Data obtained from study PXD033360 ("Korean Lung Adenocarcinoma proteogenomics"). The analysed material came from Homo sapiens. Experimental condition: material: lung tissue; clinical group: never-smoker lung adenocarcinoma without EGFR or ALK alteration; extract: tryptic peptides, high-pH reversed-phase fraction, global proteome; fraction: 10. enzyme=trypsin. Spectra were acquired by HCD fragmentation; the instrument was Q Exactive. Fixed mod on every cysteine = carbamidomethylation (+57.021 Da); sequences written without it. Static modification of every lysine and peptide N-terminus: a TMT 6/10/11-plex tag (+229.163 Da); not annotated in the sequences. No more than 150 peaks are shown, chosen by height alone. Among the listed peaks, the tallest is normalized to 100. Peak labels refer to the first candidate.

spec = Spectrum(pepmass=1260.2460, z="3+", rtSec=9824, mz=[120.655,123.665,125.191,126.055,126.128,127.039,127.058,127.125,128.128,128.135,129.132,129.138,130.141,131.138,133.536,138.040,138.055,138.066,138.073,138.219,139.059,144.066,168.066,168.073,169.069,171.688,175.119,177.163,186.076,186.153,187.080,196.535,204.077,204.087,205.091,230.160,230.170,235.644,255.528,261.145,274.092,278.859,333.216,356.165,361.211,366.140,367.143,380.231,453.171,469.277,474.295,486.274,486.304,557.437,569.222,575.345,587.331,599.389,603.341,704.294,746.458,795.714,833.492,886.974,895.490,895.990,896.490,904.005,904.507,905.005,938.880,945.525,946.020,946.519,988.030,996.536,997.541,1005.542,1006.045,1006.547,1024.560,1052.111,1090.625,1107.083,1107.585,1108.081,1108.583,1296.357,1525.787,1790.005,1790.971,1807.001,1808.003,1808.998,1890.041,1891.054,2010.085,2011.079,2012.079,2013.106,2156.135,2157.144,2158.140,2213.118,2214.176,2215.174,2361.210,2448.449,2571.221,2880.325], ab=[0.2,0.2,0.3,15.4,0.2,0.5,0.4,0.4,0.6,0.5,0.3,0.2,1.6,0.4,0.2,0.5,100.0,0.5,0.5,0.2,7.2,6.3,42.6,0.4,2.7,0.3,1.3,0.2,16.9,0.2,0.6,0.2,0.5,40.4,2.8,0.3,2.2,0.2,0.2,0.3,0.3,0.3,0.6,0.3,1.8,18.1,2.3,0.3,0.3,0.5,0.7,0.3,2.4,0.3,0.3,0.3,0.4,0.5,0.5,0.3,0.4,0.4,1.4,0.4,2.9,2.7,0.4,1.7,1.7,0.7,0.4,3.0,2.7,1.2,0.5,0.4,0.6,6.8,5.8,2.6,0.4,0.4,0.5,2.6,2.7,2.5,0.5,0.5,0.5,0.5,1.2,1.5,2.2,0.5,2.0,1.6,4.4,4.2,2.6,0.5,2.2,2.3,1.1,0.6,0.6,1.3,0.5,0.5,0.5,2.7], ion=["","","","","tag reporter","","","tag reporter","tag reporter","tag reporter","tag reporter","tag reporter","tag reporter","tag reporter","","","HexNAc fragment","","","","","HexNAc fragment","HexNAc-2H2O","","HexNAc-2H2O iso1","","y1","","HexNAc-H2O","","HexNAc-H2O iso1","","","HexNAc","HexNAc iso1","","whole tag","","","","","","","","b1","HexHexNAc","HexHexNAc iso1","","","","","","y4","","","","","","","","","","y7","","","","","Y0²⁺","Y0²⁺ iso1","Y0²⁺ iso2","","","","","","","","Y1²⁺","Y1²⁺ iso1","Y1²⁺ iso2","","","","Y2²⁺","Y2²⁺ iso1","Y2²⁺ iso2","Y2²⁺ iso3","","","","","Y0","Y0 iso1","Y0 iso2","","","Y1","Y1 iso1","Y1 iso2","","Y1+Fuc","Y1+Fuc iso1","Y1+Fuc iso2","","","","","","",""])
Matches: {"MIEN[Glycan:HexNAc5Hex5Fuc1]GSLSFLPTLR": "fairly high"}
Formula: C154[13C]4H261N24[15N]O77S
Precursor mass error: +1.6 ppm
Backbone bonds with an ion: 4 of 13
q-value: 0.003
Protein: Biglycan (BGN, P21810)
Observed mass: 3777.716 Da